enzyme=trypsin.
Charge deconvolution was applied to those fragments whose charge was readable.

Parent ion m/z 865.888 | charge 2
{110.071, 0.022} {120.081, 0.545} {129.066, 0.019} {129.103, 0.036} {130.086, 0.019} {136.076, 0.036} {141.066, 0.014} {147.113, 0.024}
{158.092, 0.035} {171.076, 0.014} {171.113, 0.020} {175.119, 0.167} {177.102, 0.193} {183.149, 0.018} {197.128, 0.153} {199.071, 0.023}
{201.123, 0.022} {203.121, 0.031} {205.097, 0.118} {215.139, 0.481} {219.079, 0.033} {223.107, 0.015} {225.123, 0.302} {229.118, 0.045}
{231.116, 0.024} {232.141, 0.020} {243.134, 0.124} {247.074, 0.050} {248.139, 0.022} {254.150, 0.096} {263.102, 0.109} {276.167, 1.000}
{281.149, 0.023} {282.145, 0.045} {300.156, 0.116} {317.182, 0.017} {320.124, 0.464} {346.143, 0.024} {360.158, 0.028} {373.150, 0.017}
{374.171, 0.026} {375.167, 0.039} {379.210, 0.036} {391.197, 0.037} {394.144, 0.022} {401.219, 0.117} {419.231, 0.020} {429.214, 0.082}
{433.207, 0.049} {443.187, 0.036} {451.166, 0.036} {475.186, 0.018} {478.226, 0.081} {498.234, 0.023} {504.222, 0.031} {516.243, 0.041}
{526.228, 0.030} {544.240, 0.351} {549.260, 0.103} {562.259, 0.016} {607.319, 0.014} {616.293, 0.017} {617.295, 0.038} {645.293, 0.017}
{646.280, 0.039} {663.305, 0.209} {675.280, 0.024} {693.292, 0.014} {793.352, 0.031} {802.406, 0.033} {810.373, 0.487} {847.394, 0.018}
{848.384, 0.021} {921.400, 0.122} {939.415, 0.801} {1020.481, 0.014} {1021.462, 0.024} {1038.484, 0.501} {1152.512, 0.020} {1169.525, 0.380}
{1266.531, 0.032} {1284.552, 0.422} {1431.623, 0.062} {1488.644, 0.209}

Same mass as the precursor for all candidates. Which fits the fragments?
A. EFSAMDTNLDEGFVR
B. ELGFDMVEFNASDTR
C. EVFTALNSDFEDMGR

B, ELGFDMVEFNASDTR. Tally of matched b and y ions: 2 for A, 17 for B and 3 for C.

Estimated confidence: 99%
Identified fragments:
* 276.167 = y2
* 939.415 = y8
* 120.081 = imm(F)
* 1038.484 = y9
* 810.373 = y7
* 215.139 = a2
* 320.124 = int. GFD
* 1284.552 = y11
* 1169.525 = y10
* 544.240 = b5-18
* 225.123 = b2-18
* 663.305 = y6
* 1488.644 = y13
* 177.102 = int. GF-28
* 175.119 = y1
* 243.134 = b2
* 921.400 = b8
* 205.097 = int. GF
* 300.156 = b3
* 263.102 = int. FD
* 549.260 = y5
* 429.214 = b4-18
* 478.226 = y4
* 1431.623 = y12
* 247.074 = int. DM
* 433.207 = int. LGFD
* 282.145 = b3-18
* 229.118 = int. VE
* 646.280 = y6-17
* 391.197 = y3
* 451.166 = int. GFDM
* 158.092 = y1-17
* 219.079 = int. DM-28
* 1266.531 = y11-18
* 203.121 = int. MV-28
* 793.352 = y7-17
* 360.158 = int. MVE
* 374.171 = y3-17
* 346.143 = int. DMV
* 675.280 = b6-18
* 231.116 = int. MV
* 1021.462 = y9-17
* 394.144 = int. FDM
* 201.123 = int. VE-28
* 171.113 = int. LG
* 475.186 = int. DMVE
* 645.293 = y6-18
* 693.292 = b6
* 1020.481 = y9-18